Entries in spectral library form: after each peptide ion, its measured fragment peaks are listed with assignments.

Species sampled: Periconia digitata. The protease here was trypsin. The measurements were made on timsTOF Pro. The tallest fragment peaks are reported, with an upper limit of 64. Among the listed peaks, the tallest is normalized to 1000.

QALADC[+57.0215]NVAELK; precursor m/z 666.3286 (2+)
197.088 ... 11
273.187 ... 18
296.155 ... 48 [b3-NH3]
300.151 ... 11
342.176 ... 16
366.205 ... 20
371.221 ... 23
374.144 ... 12
389.240 ... 35 [y3]
400.161 ... 16
460.273 ... 98 [y4]
461.151 ... 25
481.237 ... 32 [b5-H2O]
557.784 ... 26 [y10-H2O^2]
559.345 ... 24 [y5]
566.789 ... 34 [y10^2]
574.225 ... 24
602.804 ... 12
643.325 ... 13
657.107 ... 16
657.823 ... 28 [precursor-NH3^2]
658.824 ... 60
673.387 ... 70 [y6]
689.250 ... 15
713.367 ... 12
755.339 ... 23
756.289 ... 47 [b7-NH3]
757.305 ... 11
764.354 ... 13
769.390 ... 17
785.306 ... 14
788.395 ... 11
789.334 ... 16
810.335 ... 12
817.402 ... 12
833.417 ... 166 [y7]
855.363 ... 46 [b8-NH3]
857.363 ... 54
861.384 ... 11
872.403 ... 17 [b8]
873.372 ... 50
875.375 ... 23
914.438 ... 13
926.396 ... 63 [b9-NH3]
929.446 ... 12
948.436 ... 398 [y8]
960.449 ... 38
969.528 ... 23
972.411 ... 11
1002.481 ... 13
1019.474 ... 292 [y9]
1054.456 ... 28 [b10-H2O]
1057.434 ... 11
1061.514 ... 25
1072.483 ... 15 [b10]
1085.350 ... 13
1132.566 ... 173 [y10]
1142.539 ... 17
1167.541 ... 16 [b11-H2O]
1185.561 ... 12 [b11]
1203.593 ... 36 [y11]
1205.672 ... 19
1313.640 ... 1000
1331.636 ... 283
Assignment confidence: 99%

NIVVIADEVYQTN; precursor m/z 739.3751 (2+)
228.130 ... 128 [b2]
300.186 ... 149
327.198 ... 307 [b3]
328.197 ... 108
342.170 ... 95
426.268 ... 423 [b4]
507.216 ... 375 [y4-H2O]
525.229 ... 303 [y4]
528.266 ... 498
539.346 ... 365 [b5]
600.340 ... 89
610.375 ... 142
617.304 ... 95
625.290 ... 233
627.327 ... 99
654.346 ... 134
685.256 ... 85
689.301 ... 113
690.335 ... 119
706.306 ... 185
708.316 ... 219
710.350 ... 88
712.373 ... 124
726.409 ... 158
730.279 ... 114
736.306 ... 128 [y6-NH3]
741.354 ... 221
748.393 ... 152
763.385 ... 136
804.449 ... 86
819.400 ... 93
837.429 ... 142 [b8-NH3]
851.393 ... 96
854.450 ... 699 [b8]
860.468 ... 85
883.472 ... 113
890.484 ... 91
902.510 ... 86
906.449 ... 234
915.403 ... 176
918.477 ... 324
920.429 ... 88
921.385 ... 303 [y8-H2O]
925.518 ... 111
932.496 ... 153
939.404 ... 127 [y8]
941.394 ... 114
953.527 ... 1000 [b9]
978.469 ... 113
1019.507 ... 158
1023.467 ... 94
1034.470 ... 202 [y9-H2O]
1052.486 ... 592 [y9]
1054.504 ... 130
1116.595 ... 207 [b10]
1133.538 ... 348 [y10-H2O]
1151.557 ... 202 [y10]
1192.636 ... 125
1235.675 ... 328
1245.643 ... 183
1250.628 ... 158 [y11]
1362.728 ... 162
1476.760 ... 604
1478.651 ... 761
Assignment confidence: 99%

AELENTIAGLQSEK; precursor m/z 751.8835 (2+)
277.155 ... 25
363.187 ... 106 [y3]
443.209 ... 75 [b4]
443.362 ... 26
458.219 ... 53 [int. LENT]
491.236 ... 121 [y4]
522.240 ... 24
539.240 ... 28 [b5-H2O]
571.299 ... 99
595.305 ... 35 [y11^2]
598.786 ... 22
604.329 ... 23 [y5]
606.234 ... 46
630.295 ... 22
640.280 ... 38 [b6-H2O]
646.201 ... 25
651.840 ... 166 [y12^2]
658.294 ... 317 [b6]
661.345 ... 654 [y6]
663.291 ... 65
709.295 ... 28
710.362 ... 26
712.347 ... 55
716.870 ... 31
726.359 ... 42
729.306 ... 52
732.381 ... 719 [y7]
734.851 ... 42
736.346 ... 70
738.328 ... 32
743.376 ... 199 [precursor-NH3^2]
743.867 ... 55
771.377 ... 89 [b7]
797.406 ... 52
807.332 ... 22
811.459 ... 23
813.411 ... 25
825.395 ... 55 [b8-NH3]
827.449 ... 44 [y8-H2O]
829.398 ... 29
842.420 ... 92 [b8]
845.467 ... 458 [y8]
946.511 ... 202 [y9]
948.364 ... 23
995.516 ... 55 [b10-NH3]
1012.531 ... 43 [b10]
1042.536 ... 88 [y10-H2O]
1047.362 ... 32
1060.558 ... 412 [y10]
1064.426 ... 23
1140.585 ... 26 [b11]
1171.572 ... 39 [y11-H2O]
1189.606 ... 205 [y11]
1191.595 ... 25
1192.615 ... 47
1199.645 ... 23
1209.612 ... 33 [b12-H2O]
1212.468 ... 30
1246.557 ... 32
1284.683 ... 110 [y12-H2O]
1297.579 ... 53
1302.692 ... 72 [y12]
1484.741 ... 541
1502.755 ... 1000 [precursor]
Assignment confidence: 99%

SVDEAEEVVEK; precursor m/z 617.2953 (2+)
223.107 ... 22
245.072 ... 39
284.136 ... 15
302.133 ... 45 [b3]
358.135 ... 11
368.139 ... 12
375.221 ... 17 [y3]
413.161 ... 17 [b4-H2O]
431.171 ... 23 [b4]
445.151 ... 13 [int. DEAE]
474.289 ... 36 [y4]
502.220 ... 26
504.154 ... 14
524.744 ... 23
551.298 ... 25
552.792 ... 18
558.233 ... 11
563.817 ... 14
564.307 ... 26
574.206 ... 31
603.330 ... 69 [y5]
631.245 ... 18
634.299 ... 37
636.265 ... 11
639.286 ... 14
642.242 ... 13
673.261 ... 63
707.339 ... 11
714.350 ... 35
732.371 ... 169 [y6]
742.278 ... 42 [b7-H2O]
760.292 ... 27 [b7]
772.327 ... 25
780.399 ... 22
803.408 ... 315 [y7]
806.417 ... 12
825.282 ... 10
860.366 ... 25
877.475 ... 41
913.400 ... 10
914.447 ... 32 [y8-H2O]
916.438 ... 11
932.450 ... 207 [y8]
949.444 ... 15
967.385 ... 14
983.427 ... 23
991.451 ... 18
1029.459 ... 50 [y9-H2O]
1032.749 ... 13
1036.458 ... 17
1047.477 ... 1000 [y9]
1048.000 ... 15
1051.420 ... 15
1103.567 ... 13
1171.522 ... 37
1216.565 ... 53
1231.545 ... 18
1234.593 ... 325
1716.714 ... 11
Assignment confidence: 99%

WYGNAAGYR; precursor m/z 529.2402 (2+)
250.125 ... 17
260.100 ... 16
277.130 ... 19
305.124 ... 36
322.151 ... 148 [a2]
362.149 ... 17
378.173 ... 14 [y3-NH3]
386.690 ... 14
395.203 ... 66 [y3]
400.691 ... 12
407.167 ... 17 [b3]
419.169 ... 12
432.195 ... 12
454.079 ... 11
466.237 ... 107 [y4]
474.217 ... 98
476.193 ... 19
477.206 ... 11
499.716 ... 11
504.183 ... 21 [b4-NH3]
504.251 ... 11
506.732 ... 26
513.225 ... 18
520.796 ... 16
537.275 ... 24 [y5]
547.235 ... 51
575.222 ... 46 [b5-NH3]
617.267 ... 24
634.292 ... 43 [y6-NH3]
640.371 ... 16
651.317 ... 140 [y6]
656.265 ... 18
662.306 ... 21
664.354 ... 11
667.244 ... 17
690.331 ... 13
692.314 ... 31
701.698 ... 12
703.327 ... 18
708.338 ... 1000 [y7]
710.149 ... 14
719.307 ... 21
779.284 ... 13
797.373 ... 12
800.382 ... 18
814.371 ... 17
827.478 ... 13
850.371 ... 44
854.390 ... 44
869.380 ... 12
871.400 ... 679 [y8]
873.407 ... 24
877.368 ... 12
881.393 ... 37
910.407 ... 18
911.394 ... 20
913.406 ... 22
926.406 ... 36
930.403 ... 11
947.441 ... 60
994.434 ... 21
1022.446 ... 80
1040.454 ... 302
1057.482 ... 114 [precursor]
Assignment confidence: 99%